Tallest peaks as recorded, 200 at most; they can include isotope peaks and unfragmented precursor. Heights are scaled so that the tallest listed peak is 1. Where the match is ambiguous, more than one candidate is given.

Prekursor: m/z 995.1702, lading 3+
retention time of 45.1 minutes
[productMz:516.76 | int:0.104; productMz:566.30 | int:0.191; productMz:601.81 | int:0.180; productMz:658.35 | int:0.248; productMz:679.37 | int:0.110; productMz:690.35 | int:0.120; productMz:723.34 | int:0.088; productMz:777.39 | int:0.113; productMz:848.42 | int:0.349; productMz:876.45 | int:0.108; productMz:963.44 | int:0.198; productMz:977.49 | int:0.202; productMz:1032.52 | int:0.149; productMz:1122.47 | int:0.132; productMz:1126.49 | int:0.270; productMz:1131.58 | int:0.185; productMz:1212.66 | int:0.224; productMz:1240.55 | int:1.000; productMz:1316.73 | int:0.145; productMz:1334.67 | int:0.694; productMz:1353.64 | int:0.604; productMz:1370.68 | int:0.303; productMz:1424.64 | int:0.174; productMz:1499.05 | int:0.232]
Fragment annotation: 690.35 = y6, 777.39 = y7, 848.42 = y8, 963.44 = y9, 1126.49 = y10, 1240.55 = y11, 1353.64 = y12, 1334.67 = y25²⁺
Top hit: IMAPNAGELIHEAVLAINYDASSEDIAR (very likely)
Chemical formula: C129H207N35O44S | Observed mass: 2982.489 Da | Order not fixed by the main ion series: I1-A3, P4-A16, S23-R28

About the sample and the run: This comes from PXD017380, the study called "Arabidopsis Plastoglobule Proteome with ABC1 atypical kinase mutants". Source organism: Arabidopsis thaliana. Sample details: strain: Col-0; time: 2.5 weeks growth; medium: soil, 16 hour photoperiod. Cleavage enzyme: trypsin. MS used: Q Exactive.